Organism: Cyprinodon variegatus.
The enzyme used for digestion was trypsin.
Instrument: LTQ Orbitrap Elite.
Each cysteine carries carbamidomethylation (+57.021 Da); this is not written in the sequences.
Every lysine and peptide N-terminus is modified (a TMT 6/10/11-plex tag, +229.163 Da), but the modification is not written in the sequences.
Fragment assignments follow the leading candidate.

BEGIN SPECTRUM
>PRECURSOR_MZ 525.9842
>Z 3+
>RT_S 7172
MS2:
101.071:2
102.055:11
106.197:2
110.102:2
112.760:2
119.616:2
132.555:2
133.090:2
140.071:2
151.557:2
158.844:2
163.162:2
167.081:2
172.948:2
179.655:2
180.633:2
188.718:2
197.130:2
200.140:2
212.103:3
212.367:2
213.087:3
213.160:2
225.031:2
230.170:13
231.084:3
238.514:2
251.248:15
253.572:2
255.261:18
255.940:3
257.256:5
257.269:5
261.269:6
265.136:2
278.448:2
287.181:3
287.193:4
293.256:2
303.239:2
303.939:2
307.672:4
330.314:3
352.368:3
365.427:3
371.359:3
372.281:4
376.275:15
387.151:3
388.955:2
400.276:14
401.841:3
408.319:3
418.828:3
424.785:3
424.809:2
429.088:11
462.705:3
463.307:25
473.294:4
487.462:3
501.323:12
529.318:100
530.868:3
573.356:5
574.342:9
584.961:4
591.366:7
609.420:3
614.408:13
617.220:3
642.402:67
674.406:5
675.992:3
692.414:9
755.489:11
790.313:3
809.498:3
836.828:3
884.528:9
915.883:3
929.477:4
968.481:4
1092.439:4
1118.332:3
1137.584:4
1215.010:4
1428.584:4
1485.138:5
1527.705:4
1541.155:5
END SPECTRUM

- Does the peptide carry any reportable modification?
  No, there is none to report.

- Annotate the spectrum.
  101.071	imm Q
102.055	imm E
230.170	whole tag
287.181	y3-18(2+)
287.193	b1
372.281	a2
376.275	y1
400.276	b2
463.307	y2
501.323	a3
529.318	b3
573.356	y3-18
574.342	y3-17
591.366	y3
614.408	a4
642.402	b4
674.406	y4-18
692.414	y4
755.489	b5
884.528	b6

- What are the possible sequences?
  GLELLETQSK (99%)

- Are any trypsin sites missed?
  It has none.

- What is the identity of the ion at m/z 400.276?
  Peak at m/z 400.276, assigned b2: the first 2 residues (GL), charge 1+.

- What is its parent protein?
  Presequence protease, mitochondrial (A0A3Q2GDE1), residues 539 to 548.